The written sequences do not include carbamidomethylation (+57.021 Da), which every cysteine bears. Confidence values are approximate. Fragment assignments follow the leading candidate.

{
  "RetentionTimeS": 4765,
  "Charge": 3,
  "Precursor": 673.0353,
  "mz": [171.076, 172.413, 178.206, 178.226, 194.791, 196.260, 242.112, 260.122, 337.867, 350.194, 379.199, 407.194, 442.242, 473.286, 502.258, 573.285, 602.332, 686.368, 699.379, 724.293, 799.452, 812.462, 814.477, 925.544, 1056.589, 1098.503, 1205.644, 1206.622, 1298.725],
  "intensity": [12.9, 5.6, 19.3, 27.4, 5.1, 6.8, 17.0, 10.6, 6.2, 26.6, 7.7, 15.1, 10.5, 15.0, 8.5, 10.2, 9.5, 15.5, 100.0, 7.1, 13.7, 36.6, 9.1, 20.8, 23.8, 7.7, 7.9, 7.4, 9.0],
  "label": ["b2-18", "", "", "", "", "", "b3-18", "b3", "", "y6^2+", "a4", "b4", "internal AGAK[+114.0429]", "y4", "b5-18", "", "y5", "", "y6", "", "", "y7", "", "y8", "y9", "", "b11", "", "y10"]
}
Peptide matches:
#1 TSAFIAGAK[+114.0429]MILPEGIQR	very high
Formula: C89H149N25O26S | Theoretical neutral mass: 2016.0826 Da | Matched intensity: 70% | Taxon: Homo sapiens | Neutral mass: 2016.084 Da | Order not shown by the fragments: T1-A3, I5-A8, G15-R18

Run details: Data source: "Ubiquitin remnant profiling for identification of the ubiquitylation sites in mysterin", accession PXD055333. The sample was prepared from Homo sapiens. The proteins had been digested by trypsin. Fragmentation was carried out by HCD, with Orbitrap Fusion Lumos as the instrument.